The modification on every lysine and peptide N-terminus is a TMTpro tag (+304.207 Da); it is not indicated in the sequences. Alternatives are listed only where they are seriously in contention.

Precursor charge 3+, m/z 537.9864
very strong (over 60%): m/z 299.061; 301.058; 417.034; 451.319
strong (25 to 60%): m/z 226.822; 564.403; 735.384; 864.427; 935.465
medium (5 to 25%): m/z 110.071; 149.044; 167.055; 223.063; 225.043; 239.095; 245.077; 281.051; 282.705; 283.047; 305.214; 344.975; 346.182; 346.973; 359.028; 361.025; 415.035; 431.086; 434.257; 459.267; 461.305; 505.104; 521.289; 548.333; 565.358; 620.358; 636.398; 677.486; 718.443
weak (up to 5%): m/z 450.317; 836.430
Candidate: ESVN[+0.9840]EALIK - 99%
Modified residues: deamidation on N4 | Molecular formula: C59[13C]14H124N12[15N]4O23 | Calculated monoisotopic mass: 1610.9376 Da | Precursor mass error: -0.2 ppm | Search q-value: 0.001 | Species: Bdellovibrio bacteriovorus
Explained peaks: y(1) at 451.319, y(2) at 564.403, b(4) at 735.384, b(6) at 935.465, b(5) at 864.427, b(3) at 620.358, b(2) at 521.289, y(3) at 677.486, cleaved tag at 305.214, b(1) at 434.257, y(2)++ at 282.705, a(5) at 836.430

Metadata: Digestion protease: trypsin. Instrument: Orbitrap Fusion Lumos.